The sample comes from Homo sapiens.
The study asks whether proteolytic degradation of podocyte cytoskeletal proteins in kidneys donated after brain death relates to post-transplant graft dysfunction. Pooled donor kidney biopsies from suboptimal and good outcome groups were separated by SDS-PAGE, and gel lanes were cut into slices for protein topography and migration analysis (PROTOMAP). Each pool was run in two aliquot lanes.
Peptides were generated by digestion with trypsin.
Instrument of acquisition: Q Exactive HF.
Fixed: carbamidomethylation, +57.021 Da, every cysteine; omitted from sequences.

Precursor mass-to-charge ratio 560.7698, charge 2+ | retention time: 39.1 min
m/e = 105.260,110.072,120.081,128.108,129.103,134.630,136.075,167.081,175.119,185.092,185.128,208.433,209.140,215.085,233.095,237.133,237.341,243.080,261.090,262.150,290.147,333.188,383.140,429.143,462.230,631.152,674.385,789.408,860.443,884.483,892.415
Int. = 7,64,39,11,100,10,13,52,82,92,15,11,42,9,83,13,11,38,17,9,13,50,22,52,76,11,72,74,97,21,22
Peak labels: 860.443: y8 | 233.095: a2 | 175.119: y1 | 462.230: y4 | 789.408: y7 | 674.385: y6 | 429.143: b4-H2O | 333.188: y3 | 243.080: b2-H2O | 261.090: b2 | 262.150: y2
Ranking:
1. EMADIVEASR | confident
Mods: none | Formula: C45H77N13O18S | Calculated monoisotopic mass: 1119.5230 Da | Mass error: +1.8 ppm | Intensity explained: 53% | Bond coverage: 7 of 9 | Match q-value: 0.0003 | Protein match: Cingulin-like protein 1 (CGNL1, Q0VF96) | Position in protein: 956-965 | Organism: Homo sapiens